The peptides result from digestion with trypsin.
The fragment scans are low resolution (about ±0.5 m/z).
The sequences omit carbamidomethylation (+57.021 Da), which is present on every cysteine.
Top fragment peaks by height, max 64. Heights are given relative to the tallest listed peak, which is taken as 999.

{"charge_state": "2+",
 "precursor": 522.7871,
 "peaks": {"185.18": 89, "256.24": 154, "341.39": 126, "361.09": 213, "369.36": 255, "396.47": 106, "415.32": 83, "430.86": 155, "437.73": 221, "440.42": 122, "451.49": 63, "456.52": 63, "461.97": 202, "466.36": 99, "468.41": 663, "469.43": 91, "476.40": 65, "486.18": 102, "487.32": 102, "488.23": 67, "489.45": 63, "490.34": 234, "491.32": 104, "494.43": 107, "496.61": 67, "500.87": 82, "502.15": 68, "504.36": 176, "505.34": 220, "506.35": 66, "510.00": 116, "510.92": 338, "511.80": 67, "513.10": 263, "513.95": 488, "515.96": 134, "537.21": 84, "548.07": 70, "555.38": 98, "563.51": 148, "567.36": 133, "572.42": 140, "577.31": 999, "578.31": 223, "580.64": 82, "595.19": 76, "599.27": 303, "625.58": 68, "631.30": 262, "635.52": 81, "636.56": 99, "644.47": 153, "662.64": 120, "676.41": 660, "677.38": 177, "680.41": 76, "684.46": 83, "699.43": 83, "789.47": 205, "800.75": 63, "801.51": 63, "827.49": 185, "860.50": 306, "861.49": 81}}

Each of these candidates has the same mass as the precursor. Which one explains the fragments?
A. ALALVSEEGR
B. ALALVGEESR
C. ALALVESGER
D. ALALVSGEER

Which one? A, ALALVSEEGR. b and y ion matches: 14 for A, 10 for B, 12 for C and 12 for D.

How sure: very high, 99%
Marked peaks: 185.18 = b(2); 256.24 = b(3); 341.39 = a(4); 369.36 = b(4); 430.86 = y(8) 2+; 440.42 = a(5); 468.41 = b(5); 469.43 = b(5) isotope; 487.32 = y(9) 2+; 490.34 = y(4); 491.32 = y(4) isotope; 513.95 = prec-H2O 2+; 555.38 = b(6); 577.31 = y(5); 578.31 = y(5) isotope; 676.41 = y(6); 677.38 = y(6) isotope; 684.46 = b(7); 789.47 = y(7); 860.50 = y(8); 861.49 = y(8) isotope